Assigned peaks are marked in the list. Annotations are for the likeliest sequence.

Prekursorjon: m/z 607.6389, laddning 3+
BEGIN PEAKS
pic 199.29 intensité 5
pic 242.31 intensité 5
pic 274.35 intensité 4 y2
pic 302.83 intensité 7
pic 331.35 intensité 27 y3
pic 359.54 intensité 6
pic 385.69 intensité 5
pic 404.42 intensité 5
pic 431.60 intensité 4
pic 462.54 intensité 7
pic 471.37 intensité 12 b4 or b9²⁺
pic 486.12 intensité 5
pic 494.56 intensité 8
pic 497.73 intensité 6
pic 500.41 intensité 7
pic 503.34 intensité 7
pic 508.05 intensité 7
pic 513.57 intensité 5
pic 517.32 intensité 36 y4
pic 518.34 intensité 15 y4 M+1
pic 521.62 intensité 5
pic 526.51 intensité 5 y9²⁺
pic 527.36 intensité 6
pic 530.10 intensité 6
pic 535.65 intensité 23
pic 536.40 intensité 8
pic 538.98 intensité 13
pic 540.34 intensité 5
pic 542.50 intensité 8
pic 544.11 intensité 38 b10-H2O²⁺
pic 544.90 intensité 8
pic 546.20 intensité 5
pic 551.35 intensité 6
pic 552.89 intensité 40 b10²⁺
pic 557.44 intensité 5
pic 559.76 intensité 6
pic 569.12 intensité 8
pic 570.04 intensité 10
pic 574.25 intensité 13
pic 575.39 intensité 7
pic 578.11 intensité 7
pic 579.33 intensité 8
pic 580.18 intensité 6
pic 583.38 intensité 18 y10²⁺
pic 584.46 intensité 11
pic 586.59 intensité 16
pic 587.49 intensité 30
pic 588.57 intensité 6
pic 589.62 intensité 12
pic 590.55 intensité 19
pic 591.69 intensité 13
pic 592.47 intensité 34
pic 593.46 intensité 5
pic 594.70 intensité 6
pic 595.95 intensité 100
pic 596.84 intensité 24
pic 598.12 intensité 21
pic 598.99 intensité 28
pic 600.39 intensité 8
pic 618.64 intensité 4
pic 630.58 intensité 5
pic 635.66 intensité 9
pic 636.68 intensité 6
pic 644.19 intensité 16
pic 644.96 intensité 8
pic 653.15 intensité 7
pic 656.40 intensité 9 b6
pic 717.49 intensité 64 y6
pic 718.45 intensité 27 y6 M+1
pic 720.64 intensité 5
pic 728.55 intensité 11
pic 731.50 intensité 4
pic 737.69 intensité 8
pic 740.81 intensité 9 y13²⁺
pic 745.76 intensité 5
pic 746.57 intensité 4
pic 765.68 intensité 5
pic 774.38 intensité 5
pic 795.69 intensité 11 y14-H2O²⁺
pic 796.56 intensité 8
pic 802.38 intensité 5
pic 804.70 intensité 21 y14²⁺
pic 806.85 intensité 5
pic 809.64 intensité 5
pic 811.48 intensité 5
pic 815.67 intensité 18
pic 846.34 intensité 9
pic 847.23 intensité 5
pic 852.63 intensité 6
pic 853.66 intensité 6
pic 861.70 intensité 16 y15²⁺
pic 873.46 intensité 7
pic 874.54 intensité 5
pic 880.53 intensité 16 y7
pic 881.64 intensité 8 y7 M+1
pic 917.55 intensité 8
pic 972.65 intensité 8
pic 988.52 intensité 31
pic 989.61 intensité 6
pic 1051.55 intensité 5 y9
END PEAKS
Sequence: VNKENANGNYLSWGVR (likely, 70%) / VNKENANGNYISWGVR (long shot, 30%)
These differ only by I and L, which have the same mass.

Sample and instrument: Species in the dataset: Bathymodiolus thermophilus and Bathymodiolus azoricus. The sample: material: gill tissue. The proteins underwent trypsin digestion. Fragment m/z values are accurate only to about 0.5.